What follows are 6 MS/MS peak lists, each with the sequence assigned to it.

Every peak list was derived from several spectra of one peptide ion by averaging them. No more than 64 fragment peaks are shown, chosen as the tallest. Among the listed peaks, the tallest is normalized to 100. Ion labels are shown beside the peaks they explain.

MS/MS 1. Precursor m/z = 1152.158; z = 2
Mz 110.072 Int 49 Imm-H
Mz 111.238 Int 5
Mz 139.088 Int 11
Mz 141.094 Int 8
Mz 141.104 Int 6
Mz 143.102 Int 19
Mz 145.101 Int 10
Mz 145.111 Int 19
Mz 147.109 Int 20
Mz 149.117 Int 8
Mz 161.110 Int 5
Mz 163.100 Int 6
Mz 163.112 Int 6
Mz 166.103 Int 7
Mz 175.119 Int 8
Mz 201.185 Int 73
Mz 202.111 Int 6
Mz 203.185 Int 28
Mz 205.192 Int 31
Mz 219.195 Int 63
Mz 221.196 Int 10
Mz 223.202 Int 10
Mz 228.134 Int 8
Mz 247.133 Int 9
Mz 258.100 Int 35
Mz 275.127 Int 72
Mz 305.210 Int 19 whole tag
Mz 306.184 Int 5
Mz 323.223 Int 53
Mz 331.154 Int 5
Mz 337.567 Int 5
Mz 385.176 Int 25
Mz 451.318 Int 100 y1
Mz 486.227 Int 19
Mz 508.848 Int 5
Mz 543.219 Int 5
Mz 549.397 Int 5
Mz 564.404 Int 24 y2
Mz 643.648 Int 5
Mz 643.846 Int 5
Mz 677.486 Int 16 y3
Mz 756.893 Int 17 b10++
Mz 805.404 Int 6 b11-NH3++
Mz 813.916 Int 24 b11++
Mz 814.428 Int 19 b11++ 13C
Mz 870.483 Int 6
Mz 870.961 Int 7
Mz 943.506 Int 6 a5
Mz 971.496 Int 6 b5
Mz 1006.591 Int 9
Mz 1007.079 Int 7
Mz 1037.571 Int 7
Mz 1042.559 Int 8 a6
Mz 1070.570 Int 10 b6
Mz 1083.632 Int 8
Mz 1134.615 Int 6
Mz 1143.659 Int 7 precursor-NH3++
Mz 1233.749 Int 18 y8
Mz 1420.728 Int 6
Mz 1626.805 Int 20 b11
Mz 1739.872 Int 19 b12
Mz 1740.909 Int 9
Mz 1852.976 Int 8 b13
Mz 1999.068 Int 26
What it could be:
1) (+304.21)-HHQTYVTNLNNLIK(+304.21) | 0.90
Mods: an iTRAQ 8-plex tag on the N-terminus and an iTRAQ 8-plex tag on K14; Matched intensity: 35%; Species: Escherichia coli

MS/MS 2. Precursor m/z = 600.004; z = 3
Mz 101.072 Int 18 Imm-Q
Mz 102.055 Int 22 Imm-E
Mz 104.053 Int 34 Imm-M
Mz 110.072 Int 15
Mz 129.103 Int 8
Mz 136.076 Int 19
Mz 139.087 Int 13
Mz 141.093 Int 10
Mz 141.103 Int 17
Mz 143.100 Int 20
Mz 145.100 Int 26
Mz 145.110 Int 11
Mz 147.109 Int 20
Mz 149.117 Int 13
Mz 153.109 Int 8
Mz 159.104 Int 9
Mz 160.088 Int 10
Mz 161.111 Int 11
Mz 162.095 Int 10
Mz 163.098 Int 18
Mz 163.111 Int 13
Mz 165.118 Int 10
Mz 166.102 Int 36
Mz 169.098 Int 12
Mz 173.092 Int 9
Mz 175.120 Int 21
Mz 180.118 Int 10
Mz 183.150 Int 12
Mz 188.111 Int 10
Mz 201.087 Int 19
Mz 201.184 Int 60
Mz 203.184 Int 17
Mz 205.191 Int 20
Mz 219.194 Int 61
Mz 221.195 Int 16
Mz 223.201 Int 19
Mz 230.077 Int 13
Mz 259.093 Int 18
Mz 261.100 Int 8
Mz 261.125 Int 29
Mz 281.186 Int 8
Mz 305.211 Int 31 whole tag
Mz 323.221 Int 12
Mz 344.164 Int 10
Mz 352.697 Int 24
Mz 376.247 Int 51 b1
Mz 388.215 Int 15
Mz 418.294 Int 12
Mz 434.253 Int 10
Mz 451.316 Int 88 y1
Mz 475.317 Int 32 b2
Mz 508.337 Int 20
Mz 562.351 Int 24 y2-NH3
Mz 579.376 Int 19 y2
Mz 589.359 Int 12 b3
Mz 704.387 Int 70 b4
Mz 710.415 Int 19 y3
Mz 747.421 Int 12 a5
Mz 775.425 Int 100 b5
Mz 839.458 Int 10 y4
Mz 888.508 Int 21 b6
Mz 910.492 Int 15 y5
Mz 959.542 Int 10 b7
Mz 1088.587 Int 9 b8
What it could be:
1) (+304.21)-AVNDAIAEMQK(+304.21) | 0.99
Mods: an iTRAQ 8-plex tag on the N-terminus and an iTRAQ 8-plex tag on K11; Matched intensity: 44%; Species: Escherichia coli

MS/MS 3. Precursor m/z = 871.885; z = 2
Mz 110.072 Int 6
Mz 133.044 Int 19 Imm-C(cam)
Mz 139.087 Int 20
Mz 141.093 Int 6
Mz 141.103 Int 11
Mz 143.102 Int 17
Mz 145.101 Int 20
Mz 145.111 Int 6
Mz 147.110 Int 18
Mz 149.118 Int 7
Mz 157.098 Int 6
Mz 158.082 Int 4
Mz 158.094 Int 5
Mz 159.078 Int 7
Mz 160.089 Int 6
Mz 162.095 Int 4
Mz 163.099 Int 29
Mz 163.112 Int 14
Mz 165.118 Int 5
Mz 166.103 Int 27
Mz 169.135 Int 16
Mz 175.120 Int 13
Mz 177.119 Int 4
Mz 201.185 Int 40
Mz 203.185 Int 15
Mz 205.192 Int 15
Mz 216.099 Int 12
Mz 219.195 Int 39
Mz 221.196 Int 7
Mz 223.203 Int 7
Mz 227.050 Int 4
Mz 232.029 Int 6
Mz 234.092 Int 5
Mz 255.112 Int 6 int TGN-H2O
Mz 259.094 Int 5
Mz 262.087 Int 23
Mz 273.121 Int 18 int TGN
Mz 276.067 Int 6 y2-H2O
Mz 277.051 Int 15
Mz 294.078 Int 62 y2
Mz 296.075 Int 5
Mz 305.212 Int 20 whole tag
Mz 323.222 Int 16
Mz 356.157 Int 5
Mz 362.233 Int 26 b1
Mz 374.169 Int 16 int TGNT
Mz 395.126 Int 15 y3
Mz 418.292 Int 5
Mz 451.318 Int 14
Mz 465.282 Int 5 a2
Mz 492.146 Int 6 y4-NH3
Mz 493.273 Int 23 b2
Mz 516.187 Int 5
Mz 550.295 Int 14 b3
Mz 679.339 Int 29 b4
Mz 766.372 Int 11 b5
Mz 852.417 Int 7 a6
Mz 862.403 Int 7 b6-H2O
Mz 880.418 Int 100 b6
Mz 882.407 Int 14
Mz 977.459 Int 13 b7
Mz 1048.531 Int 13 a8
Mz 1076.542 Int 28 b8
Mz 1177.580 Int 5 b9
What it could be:
1) (+304.21)-GMGESNPVTGNTC(+57.02)D | 0.99
Mods: an iTRAQ 8-plex tag on the N-terminus and carbamidomethylation on C13; Matched intensity: 47%; Species: Escherichia coli

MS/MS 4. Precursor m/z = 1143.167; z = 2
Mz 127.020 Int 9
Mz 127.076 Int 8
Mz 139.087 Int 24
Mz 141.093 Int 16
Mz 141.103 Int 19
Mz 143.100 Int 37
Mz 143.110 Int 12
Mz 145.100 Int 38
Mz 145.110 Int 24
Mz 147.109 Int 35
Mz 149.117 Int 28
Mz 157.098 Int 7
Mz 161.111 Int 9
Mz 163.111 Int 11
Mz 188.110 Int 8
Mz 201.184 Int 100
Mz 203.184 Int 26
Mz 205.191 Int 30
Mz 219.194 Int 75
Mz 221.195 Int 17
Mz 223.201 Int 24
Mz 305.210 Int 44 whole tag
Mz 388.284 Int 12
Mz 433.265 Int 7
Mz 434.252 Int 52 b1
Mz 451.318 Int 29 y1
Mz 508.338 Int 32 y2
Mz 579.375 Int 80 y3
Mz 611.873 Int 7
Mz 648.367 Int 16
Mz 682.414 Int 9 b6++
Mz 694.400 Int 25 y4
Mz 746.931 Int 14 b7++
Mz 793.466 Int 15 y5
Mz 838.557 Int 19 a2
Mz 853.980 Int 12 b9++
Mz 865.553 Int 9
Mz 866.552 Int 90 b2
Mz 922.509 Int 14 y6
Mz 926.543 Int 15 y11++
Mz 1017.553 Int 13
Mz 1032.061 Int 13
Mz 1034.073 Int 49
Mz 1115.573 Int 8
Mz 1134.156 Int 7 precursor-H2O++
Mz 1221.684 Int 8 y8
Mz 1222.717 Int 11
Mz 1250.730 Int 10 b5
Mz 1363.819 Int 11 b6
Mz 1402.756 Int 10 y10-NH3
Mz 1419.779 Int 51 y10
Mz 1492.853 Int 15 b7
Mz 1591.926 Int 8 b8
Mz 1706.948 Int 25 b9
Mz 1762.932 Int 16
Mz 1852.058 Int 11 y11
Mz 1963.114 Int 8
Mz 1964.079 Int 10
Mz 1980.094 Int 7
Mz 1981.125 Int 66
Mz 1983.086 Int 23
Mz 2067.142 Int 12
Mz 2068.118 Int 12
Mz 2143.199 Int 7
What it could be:
1) (+304.21)-EK(+304.21)PTWLEVDAGK(+304.21) | 0.99
Mods: an iTRAQ 8-plex tag on the N-terminus, an iTRAQ 8-plex tag on K2 and an iTRAQ 8-plex tag on K12; Matched intensity: 41%; Species: Escherichia coli

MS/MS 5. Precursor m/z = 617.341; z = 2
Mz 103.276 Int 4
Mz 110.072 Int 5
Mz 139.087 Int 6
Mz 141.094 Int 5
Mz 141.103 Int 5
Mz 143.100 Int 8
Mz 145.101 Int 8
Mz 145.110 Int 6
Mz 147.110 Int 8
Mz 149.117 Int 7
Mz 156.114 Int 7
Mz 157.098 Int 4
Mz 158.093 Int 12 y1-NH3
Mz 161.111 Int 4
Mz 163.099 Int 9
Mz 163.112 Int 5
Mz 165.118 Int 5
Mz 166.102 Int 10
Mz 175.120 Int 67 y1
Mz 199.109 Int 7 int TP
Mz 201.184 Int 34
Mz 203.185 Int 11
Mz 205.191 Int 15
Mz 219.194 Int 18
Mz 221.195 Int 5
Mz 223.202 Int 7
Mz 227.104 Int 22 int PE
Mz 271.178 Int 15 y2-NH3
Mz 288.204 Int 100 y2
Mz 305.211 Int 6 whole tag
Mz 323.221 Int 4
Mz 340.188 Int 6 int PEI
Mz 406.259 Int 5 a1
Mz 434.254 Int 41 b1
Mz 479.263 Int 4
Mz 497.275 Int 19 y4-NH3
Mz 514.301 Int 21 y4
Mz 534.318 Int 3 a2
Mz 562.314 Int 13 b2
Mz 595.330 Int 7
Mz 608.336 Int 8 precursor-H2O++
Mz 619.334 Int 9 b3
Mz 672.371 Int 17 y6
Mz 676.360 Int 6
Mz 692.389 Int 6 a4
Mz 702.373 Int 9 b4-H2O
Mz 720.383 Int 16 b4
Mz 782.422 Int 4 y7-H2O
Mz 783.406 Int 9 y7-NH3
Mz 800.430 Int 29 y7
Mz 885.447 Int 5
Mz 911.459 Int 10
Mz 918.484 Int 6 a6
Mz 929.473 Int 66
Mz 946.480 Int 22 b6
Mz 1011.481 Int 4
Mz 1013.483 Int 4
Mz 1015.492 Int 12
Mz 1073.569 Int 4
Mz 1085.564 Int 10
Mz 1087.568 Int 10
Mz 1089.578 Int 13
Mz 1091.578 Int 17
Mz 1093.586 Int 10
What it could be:
1) (+304.21)-EQGTPEIR | 0.99
Mods: an iTRAQ 8-plex tag on the N-terminus; Matched intensity: 55%; Species: Escherichia coli

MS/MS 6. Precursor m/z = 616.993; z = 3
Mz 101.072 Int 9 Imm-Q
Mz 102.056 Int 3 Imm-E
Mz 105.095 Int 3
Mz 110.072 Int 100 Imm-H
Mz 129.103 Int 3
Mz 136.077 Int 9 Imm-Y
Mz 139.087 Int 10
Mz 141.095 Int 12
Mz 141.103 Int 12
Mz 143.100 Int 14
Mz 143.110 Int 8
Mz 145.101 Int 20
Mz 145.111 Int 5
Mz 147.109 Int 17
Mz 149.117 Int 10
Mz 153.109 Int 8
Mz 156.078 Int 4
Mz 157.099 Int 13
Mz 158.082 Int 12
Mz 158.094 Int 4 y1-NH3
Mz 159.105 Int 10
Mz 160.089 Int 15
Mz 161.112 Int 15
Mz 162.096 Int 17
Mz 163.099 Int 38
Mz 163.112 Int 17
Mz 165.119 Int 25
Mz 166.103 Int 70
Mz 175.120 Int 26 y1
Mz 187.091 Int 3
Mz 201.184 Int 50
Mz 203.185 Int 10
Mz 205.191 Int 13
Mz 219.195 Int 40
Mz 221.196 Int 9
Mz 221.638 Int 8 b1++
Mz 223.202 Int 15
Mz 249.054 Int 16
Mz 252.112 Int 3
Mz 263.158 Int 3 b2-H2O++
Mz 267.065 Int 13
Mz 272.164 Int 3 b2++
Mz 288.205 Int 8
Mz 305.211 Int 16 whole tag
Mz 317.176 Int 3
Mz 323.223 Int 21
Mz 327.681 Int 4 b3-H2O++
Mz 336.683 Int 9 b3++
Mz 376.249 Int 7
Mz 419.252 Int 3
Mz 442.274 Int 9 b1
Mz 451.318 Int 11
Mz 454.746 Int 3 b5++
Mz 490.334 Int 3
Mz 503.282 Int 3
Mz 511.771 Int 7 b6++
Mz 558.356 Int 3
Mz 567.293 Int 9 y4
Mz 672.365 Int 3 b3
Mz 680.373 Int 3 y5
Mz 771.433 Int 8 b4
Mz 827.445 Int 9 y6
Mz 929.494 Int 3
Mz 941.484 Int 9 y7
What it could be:
1) (+304.21)-HTEVHNFIYQTR | 0.99
Mods: an iTRAQ 8-plex tag on the N-terminus; Matched intensity: 30%; Species: Escherichia coli

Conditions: Sampled organism(s): Escherichia coli. MS/MS fragmentation: HCD.